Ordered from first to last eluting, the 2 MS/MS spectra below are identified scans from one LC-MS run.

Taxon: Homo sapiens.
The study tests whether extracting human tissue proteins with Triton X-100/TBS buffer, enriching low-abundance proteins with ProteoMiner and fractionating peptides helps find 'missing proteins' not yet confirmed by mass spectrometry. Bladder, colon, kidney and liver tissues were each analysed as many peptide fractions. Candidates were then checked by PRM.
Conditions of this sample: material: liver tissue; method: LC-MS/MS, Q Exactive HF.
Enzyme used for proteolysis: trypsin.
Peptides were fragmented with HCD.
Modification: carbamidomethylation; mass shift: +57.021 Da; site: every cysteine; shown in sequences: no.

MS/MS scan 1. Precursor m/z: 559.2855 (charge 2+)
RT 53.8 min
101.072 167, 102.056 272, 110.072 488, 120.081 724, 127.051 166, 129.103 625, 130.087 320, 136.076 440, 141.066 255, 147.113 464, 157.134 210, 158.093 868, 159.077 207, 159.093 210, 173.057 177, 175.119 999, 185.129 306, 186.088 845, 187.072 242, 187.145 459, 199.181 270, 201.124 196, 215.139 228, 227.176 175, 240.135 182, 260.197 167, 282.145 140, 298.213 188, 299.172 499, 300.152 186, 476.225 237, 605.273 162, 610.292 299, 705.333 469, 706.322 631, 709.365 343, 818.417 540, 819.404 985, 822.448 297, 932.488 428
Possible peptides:
  NAILTQ(deam)WDR: 99%
Calculated mass: 1116.5564 Da
Measured neutral mass: 1116.556 Da
Fragment ions:
101.072 167 unassigned, 102.056 272 unassigned, 110.072 488 unassigned, 120.081 724 unassigned, 127.051 166 unassigned, 129.103 625 unassigned, 130.087 320 unassigned, 136.076 440 unassigned, 141.066 255 unassigned, 147.113 464 unassigned, 157.134 210 unassigned, 158.093 868 a2, 159.077 207 unassigned, 159.093 210 W immonium, 173.057 177 unassigned, 175.119 999 y1, 185.129 306 unassigned, 186.088 845 b2, 187.072 242 unassigned, 187.145 459 unassigned, 199.181 270 unassigned, 201.124 196 unassigned, 215.139 228 unassigned, 227.176 175 unassigned, 240.135 182 unassigned, 260.197 167 unassigned, 282.145 140 b3-NH3, 298.213 188 int. AIL, 299.172 499 b3, 300.152 186 unassigned, 476.225 237 y3, 605.273 162 y4, 610.292 299 unassigned, 705.333 469 unassigned, 706.322 631 y5, 709.365 343 unassigned, 818.417 540 unassigned, 819.404 985 y6, 822.448 297 unassigned, 932.488 428 y7

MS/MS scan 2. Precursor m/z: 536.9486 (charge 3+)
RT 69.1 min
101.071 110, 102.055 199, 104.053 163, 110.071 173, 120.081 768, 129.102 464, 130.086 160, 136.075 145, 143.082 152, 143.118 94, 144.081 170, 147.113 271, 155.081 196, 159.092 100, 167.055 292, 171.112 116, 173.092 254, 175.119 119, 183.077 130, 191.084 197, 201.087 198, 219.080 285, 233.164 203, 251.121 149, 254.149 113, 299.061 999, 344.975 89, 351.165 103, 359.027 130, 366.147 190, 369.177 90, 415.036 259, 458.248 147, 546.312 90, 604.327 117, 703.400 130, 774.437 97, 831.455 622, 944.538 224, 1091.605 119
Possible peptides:
  Q(deam)AVSMFLGAVEEAKK: 99%
Calculated mass: 1607.8229 Da
Measured neutral mass: 1607.824 Da
Fragment ions:
101.071 110 unassigned, 102.055 199 a1, 104.053 163 M immonium, 110.071 173 unassigned, 120.081 768 F immonium, 129.102 464 y1-H2O, 130.086 160 y1-NH3, 136.075 145 unassigned, 143.082 152 unassigned, 143.118 94 int. AV-CO, 144.081 170 unassigned, 147.113 271 y1, 155.081 196 unassigned, 159.092 100 unassigned, 167.055 292 unassigned, 171.112 116 int. AV, 173.092 254 a2, 175.119 119 unassigned, 183.077 130 b2-H2O, 191.084 197 int. SM-CO, 201.087 198 b2, 219.080 285 int. SM, 233.164 203 unassigned, 251.121 149 unassigned, 254.149 113 unassigned, 299.061 999 unassigned, 344.975 89 unassigned, 351.165 103 unassigned, 359.027 130 unassigned, 366.147 190 int. SMF, 369.177 90 b4-H2O, 415.036 259 unassigned, 458.248 147 unassigned, 546.312 90 y10++, 604.327 117 y5, 703.400 130 y6, 774.437 97 y7, 831.455 622 y8, 944.538 224 y9, 1091.605 119 y10